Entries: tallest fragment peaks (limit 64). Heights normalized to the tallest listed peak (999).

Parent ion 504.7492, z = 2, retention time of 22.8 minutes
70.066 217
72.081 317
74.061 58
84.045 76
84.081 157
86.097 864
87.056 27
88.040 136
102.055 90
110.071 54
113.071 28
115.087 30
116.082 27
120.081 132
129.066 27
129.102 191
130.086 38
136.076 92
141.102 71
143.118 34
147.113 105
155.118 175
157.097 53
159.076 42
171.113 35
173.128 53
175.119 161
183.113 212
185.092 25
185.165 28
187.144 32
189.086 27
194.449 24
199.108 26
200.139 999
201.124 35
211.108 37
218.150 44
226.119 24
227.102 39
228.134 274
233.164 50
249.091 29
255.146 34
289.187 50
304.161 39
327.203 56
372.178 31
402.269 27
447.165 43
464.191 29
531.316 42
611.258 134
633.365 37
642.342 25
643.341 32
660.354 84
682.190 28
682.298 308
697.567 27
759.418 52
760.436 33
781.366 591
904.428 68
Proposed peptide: NIVAFC(cam)ER [0.99]
Share of listed intensity explained: 61%; Backbone bonds with an ion: 6 of 7; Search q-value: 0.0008; Taxon: Pseudoramibacter alactolyticus; Precursor neutral mass: 1007.484 Da
Ions assigned:
70.066 217 none
72.081 317 imm V
74.061 58 none
84.045 76 imm E-H2O
84.081 157 none
86.097 864 imm L/I
87.056 27 a(1)
88.040 136 none
102.055 90 imm E
110.071 54 none
113.071 28 none
115.087 30 none
116.082 27 none
120.081 132 imm F
129.066 27 none
129.102 191 none
130.086 38 none
136.076 92 none
141.102 71 none
143.118 34 int VA-CO
147.113 105 none
155.118 175 none
157.097 53 none
159.076 42 none
171.113 35 int VA
173.128 53 none
175.119 161 y(1)
183.113 212 none
185.092 25 none
185.165 28 none
187.144 32 none
189.086 27 none
194.449 24 none
199.108 26 none
200.139 999 a(2)
201.124 35 none
211.108 37 b(2)-NH3
218.150 44 none
226.119 24 none
227.102 39 none
228.134 274 b(2)
233.164 50 none
249.091 29 none
255.146 34 none
289.187 50 none
304.161 39 y(2)
327.203 56 b(3)
372.178 31 none
402.269 27 none
447.165 43 y(3)-NH3
464.191 29 y(3)
531.316 42 none
611.258 134 y(4)
633.365 37 none
642.342 25 none
643.341 32 none
660.354 84 none
682.190 28 none
682.298 308 y(5)
697.567 27 none
759.418 52 none
760.436 33 none
781.366 591 y(6)
904.428 68 none

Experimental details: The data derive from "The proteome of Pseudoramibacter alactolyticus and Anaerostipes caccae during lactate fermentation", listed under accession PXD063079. The study covers Anaerostipes caccae and Pseudoramibacter alactolyticus. Recorded for this sample: material: cells; time: mid-exponential phase. The proteins underwent trypsin digestion. Mass spectrometer Q Exactive, fragmentation HCD.